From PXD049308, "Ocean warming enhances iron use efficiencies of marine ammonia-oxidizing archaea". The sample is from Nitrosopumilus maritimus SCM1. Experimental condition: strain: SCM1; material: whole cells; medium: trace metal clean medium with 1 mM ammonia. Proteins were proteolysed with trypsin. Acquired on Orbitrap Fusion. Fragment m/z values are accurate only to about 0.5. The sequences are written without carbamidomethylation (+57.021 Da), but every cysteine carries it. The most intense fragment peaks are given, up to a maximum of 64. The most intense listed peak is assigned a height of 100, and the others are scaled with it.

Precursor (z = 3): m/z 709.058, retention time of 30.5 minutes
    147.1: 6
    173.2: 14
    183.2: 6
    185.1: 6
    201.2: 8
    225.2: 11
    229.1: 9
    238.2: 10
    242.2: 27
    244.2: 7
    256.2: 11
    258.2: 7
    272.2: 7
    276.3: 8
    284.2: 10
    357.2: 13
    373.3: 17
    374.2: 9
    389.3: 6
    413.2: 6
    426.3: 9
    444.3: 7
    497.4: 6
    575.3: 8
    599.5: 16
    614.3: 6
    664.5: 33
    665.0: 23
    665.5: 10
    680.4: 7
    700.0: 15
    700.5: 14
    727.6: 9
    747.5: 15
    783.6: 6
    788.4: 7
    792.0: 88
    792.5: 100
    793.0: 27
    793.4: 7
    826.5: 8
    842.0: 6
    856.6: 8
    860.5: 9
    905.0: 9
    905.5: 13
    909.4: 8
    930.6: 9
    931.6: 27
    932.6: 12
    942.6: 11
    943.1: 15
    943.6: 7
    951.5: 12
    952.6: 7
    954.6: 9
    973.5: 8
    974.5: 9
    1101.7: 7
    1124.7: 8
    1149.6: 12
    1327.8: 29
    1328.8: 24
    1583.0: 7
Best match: LQDSVPSAPFEQVKPIIEK - 99%
Monoisotopic mass: 2124.1467 Da
Intensity explained: 40%
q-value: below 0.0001
Taxon: Nitrosopumilus maritimus
Measured neutral mass: 2124.152 Da
Residues whose order the peaks leave open: L1-Q2, P6-A8, P9-E11, P15-I16
Peak labels: 147.1 -> y1, 225.2 -> b2-17, 242.2 -> b2, 258.2 -> y2-18, 272.2 -> b5^2+, 276.3 -> y2, 357.2 -> b3, 389.3 -> y3, 426.3 -> b4-18, 444.3 -> b4, 599.5 -> y5, 664.5 -> y11^2+, 700.0 -> y12^2+ or b13^2+, 727.6 -> y6, 792.0 -> y14^2+, 826.5 -> y7, 942.6 -> y17^2+, 954.6 -> y8, 1327.8 -> y11, 1328.8 -> y11 isotope, 1583.0 -> y14